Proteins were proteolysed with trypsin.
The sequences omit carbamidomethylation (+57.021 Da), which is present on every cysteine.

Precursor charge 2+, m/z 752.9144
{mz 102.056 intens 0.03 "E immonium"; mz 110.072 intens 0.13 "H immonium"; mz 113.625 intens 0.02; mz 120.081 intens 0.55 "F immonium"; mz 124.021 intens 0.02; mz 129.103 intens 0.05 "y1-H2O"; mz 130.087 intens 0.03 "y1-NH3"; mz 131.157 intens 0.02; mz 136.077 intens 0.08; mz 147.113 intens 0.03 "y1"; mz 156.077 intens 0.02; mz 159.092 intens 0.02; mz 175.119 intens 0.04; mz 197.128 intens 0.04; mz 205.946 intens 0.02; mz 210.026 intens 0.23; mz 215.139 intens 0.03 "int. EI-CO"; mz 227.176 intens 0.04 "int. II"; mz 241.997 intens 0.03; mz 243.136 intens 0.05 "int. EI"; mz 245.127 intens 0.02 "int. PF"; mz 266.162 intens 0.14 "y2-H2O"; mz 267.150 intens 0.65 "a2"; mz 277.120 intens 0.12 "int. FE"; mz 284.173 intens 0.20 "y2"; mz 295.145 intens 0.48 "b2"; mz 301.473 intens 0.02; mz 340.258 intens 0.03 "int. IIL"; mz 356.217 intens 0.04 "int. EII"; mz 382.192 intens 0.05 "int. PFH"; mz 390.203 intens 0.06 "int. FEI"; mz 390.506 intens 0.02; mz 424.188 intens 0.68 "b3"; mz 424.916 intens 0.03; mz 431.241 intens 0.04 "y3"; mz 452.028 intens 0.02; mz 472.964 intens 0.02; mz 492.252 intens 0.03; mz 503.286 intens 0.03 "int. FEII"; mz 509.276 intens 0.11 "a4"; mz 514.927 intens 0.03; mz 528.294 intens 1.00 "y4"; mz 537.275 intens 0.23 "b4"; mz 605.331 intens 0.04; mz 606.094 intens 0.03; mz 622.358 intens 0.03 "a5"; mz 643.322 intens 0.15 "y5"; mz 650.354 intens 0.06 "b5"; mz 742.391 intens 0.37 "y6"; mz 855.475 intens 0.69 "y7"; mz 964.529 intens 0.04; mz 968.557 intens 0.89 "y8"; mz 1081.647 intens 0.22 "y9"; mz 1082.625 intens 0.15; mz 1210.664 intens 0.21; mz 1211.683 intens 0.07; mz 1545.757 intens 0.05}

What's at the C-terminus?
Lysine, i.e. K.

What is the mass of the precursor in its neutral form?
1503.814 Da, where the mass equals 2 times (m/z − 1.00728).

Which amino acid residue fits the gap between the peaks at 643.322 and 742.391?
That is a gap of 99.069, so it matches valine (V) (residue mass 99.068).

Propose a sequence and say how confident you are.
  FFEIILVDPFHK (almost certain)